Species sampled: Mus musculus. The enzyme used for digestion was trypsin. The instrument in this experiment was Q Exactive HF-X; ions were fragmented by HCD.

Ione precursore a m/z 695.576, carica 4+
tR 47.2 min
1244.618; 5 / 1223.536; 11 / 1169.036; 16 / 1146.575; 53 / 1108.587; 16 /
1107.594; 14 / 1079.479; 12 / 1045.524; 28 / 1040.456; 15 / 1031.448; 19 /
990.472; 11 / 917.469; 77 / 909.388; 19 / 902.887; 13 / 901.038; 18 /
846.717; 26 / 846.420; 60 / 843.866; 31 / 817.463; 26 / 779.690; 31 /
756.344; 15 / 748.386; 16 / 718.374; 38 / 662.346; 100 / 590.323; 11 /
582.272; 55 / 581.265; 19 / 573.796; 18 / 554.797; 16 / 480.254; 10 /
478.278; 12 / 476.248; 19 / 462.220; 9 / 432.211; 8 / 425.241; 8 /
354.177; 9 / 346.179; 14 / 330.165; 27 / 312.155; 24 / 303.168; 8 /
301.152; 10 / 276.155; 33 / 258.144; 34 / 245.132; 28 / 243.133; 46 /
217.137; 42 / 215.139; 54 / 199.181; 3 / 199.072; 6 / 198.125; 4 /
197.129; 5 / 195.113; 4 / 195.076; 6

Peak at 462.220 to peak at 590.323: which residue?
The gap comes to 128.103. The residue that fits is lysine (K), residue mass 128.095.

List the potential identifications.
LESIASVFKDHAEEGSSEDGTKADEK (prob. 0.99)

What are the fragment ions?
  215.139 a2
  243.133 b2
  258.144 y2-H2O
  276.155 y2
  312.155 b3-H2O
  330.165 b3
  346.179 y6^2+
  425.241 b4-H2O
  432.211 y8^2+
  462.220 y4
  590.323 y5
  748.386 y7
  779.690 y22^3+
  902.887 y17^2+
  1031.448 y19-H2O^2+
  1040.456 y19^2+
  1079.479 y10
  1169.036 y22^2+
  1223.536 y12

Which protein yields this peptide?
G patch domain-containing protein 8 (Gpatch8, A2A6A1), residues 312 to 337.